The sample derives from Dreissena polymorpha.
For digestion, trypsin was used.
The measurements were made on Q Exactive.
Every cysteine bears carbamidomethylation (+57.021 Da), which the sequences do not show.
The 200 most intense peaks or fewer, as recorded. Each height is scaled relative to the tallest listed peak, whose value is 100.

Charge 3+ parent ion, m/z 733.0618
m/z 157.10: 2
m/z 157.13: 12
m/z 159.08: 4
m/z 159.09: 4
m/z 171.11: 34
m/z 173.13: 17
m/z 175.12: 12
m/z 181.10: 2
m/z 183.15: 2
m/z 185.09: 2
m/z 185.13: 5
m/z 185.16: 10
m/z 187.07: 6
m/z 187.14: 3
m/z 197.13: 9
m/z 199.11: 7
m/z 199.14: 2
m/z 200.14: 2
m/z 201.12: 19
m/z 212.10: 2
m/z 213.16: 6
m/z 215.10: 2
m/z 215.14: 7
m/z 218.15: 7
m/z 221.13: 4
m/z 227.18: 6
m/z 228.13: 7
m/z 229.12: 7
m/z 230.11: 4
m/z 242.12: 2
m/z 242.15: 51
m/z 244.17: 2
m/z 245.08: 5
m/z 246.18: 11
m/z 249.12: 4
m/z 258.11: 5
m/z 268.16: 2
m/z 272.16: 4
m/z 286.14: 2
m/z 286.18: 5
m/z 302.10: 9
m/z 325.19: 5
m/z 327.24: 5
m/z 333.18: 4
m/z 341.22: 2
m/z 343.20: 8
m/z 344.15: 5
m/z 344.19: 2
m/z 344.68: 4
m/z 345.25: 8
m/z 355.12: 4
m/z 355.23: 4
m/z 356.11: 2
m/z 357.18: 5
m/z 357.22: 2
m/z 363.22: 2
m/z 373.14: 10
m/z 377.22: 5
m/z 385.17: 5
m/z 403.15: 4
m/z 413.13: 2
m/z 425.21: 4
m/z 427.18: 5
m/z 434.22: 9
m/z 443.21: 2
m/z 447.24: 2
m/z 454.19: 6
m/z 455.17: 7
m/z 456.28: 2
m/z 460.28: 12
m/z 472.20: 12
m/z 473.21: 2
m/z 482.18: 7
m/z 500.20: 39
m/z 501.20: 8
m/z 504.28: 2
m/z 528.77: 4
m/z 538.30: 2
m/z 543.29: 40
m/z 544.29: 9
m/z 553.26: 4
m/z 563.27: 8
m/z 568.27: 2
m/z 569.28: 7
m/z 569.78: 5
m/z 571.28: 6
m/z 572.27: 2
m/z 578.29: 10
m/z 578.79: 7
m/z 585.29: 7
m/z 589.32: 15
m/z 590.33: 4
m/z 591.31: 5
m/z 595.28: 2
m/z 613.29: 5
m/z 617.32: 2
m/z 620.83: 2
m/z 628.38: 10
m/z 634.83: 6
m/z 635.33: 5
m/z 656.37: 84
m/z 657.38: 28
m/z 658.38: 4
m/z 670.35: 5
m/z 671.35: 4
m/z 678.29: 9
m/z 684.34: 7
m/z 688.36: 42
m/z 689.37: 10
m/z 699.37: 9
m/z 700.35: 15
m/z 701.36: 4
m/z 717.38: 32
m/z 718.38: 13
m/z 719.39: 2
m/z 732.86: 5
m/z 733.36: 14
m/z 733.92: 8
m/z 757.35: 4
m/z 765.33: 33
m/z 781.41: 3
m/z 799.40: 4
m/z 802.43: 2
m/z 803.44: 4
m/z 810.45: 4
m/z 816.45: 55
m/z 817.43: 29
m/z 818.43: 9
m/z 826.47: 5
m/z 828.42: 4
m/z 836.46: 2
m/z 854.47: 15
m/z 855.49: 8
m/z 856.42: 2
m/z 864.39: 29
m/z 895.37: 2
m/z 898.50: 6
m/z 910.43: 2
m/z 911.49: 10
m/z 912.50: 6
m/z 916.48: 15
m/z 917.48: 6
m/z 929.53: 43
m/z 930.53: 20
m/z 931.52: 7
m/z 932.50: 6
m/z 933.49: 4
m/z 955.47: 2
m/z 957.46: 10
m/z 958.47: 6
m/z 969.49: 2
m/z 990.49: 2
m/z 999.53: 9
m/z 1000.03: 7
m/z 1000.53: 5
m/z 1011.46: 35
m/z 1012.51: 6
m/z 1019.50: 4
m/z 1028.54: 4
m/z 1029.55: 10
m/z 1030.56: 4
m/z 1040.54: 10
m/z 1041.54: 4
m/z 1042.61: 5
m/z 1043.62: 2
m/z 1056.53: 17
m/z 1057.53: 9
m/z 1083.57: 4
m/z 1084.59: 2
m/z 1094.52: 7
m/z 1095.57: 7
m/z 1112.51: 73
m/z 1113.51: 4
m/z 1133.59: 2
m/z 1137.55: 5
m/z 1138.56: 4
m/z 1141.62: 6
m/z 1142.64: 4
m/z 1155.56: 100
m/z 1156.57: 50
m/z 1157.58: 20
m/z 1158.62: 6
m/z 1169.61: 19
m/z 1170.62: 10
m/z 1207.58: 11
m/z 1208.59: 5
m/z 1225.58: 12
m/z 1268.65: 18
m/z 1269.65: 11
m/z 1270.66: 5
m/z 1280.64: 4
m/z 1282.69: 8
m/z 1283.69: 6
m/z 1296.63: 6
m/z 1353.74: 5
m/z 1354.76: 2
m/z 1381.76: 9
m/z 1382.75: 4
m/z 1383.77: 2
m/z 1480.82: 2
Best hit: SLRGEIPTGEDILVQEDVVK
Confidence: confident, 99%
Lower-ranked matches: none
Molecular formula: C95H161N25O34; Monoisotopic mass: 2196.1638 Da; Error: -0.1 ppm; Bond coverage: 15 of 19; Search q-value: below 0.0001; Protein match: Glycogen [starch] synthase (DPMN_010027, A0A9D4N0R5); Residues: 368-387; Organism: Dreissena polymorpha; Order not shown by the fragments: S1-L2, R3-E5, V19-K20
What each peak is: 1155.56: b(11) | 656.37: b(6) | 816.45: y(7) | 1156.57: b(11)+i | 929.53: y(8) | 543.29: b(5) | 500.20: int(PTGED) | 717.38: y(6) | 657.38: b(6)+i | 930.53: y(8)+i | 201.12: b(2) | 1268.65: b(12) | 173.13: y(3)²⁺ | 854.47: b(8) | 700.35: y(6)-NH3 | 589.32: y(5) | 718.38: y(6)+i | 460.28: y(4) | 246.18: y(2) | 1269.65: b(12)+i | 911.49: b(9) | 1040.54: b(10) | 373.14: int(QED) | 578.29: b(11)²⁺ | 302.10: int(GED) | 699.37: y(6)-H2O | 544.29: b(5)+i | 345.25: y(3) | 501.20: int(PTGED)+i | 569.28: b(11)-H2O²⁺ | 912.50: b(9)+i | 634.83: b(12)²⁺ | 344.15: int(EDV) | 327.24: y(3)-H2O | 357.18: int(VQE) | 613.29: int(PTGEDI) | 385.17: int(PTGE) | 1270.66: b(12)+2i | 635.33: b(12)²⁺+i | 1042.61: y(9) | 377.22: b(7)²⁺ | 569.78: b(11)-H2O²⁺+i | 1137.55: b(11)-H2O | 658.38: b(6)+2i | 701.36: y(6)-NH3+i | 1041.54: b(10)+i | 355.12: int(QED-H2O) | 403.15: int(TGED) | 447.24: b(9)-H2O²⁺ | 443.21: int(EDVV) | 719.39: y(6)+2i | 341.22: int(LVQ) | 836.46: b(8)-H2O | 1480.82: b(14) | 1043.62: y(9)+i
Further peaks fit a co-eluting peptide: GLAITFVSDETDAK/2 at m/z 733.87, with 171.11: b(2) | 218.15: y(2) | 242.15: b(3) | 333.18: y(3) | 355.23: b(4) | 434.22: y(4) | 456.28: b(5) | 563.27: y(5) | 678.29: y(6) | 765.33: y(7) | 864.39: y(8) | 1011.46: y(9) | 1112.51: y(10) | 1296.63: y(12)